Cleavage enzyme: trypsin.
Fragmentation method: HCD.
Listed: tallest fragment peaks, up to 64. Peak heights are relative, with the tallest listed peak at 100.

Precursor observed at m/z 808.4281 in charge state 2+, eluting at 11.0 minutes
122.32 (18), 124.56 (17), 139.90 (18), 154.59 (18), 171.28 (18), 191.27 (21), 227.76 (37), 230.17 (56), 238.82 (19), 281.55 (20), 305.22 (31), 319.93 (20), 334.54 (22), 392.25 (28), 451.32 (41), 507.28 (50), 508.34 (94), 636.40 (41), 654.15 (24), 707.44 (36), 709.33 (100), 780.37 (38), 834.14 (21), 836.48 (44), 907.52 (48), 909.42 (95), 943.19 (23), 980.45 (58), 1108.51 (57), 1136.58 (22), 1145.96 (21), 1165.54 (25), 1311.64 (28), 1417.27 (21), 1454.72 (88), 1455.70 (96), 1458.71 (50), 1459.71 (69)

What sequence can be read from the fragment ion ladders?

In neutral form, the 2+ precursor at m/z 808.4281 has a mass of 1614.842 Da.

Start at 19.018 (water plus a proton) and follow the y series from the C-terminus:
y1 451.32: +432.30 = K(+304.21)
y2 508.34: +57.02 = G
y3 636.40: +128.06 = Q
y4 707.44: +71.04 = A
y5 836.48: +129.04 = E
y6 907.52: +71.04 = A
Gap between the last y ion and the whole peptide (MH+): 708.33 = an unresolved gap

b fragments, read from the N-terminus, starting with one proton (1.007):
b1 392.25: +391.24 = S with the terminal +304.21
b2 507.28: +115.03 = D
b4 709.33: +202.05 = a gap that fits D + S (order open)
b5 780.37: +71.04 = A
b6 909.42: +129.05 = E
b7 980.45: +71.03 = A
b8 1108.51: +128.06 = Q
b9 1165.54: +57.03 = G
Gap from the last b ion to MH+ - H2O: 432.30 = K(+304.21)

So far the sequence reads (+304.21)-SD{202.05}AEAQGK(+304.21), with masses in place of the unread parts.

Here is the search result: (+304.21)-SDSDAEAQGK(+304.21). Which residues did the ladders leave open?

The gap of 202.05 is SD, calculated 202.059.
The peptide's calculated mass is 1614.835 Da.

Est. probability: 99%
Labelled peaks: intact tag 305.22; b1 392.25; y1 451.32; b2 507.28; y2 508.34; y3 636.40; y4 707.44; b4 709.33; b5 780.37; y5 836.48; y6 907.52; b6 909.42; b7 980.45; b8 1108.51; b9 1165.54